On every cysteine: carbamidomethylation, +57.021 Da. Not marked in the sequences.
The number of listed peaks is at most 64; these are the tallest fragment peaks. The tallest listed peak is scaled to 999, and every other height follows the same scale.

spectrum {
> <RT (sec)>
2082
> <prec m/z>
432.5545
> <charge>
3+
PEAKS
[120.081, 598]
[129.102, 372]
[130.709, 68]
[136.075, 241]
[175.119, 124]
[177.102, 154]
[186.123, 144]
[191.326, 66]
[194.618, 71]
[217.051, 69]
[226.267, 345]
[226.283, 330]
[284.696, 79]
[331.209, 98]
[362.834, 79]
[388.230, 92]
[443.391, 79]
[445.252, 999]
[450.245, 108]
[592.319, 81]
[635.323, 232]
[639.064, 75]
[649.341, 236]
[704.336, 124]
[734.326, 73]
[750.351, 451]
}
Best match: GKPGSGYGFGGGVR
Assignment confidence: 0.99
Modifications: none; Precursor mass error: -0.1 ppm; Share of listed intensity explained: 52%; Source protein: Bacterial surface antigen (D15) domain-containing protein (CHLRE_09g388097v5, A0A2K3DDY0); Location: 609-622; Observed mass: 1294.642 Da; Order taken from the database: G1-K2, P3-Y7, G12-V13
Interpreted peaks: 445.252 y5, 120.081 imm. F, 136.075 imm. Y, 649.341 y7, 186.123 b2, 175.119 y1, 704.336 b8, 331.209 y3, 388.230 y4, 592.319 y6, 194.618 y4 2+

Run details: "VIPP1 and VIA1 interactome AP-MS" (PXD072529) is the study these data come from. Species in the dataset: Synechocystis sp. PCC 6803 and Chlamydomonas reinhardtii. Peptides were produced with trypsin as the protease. Fragmentation: HCD.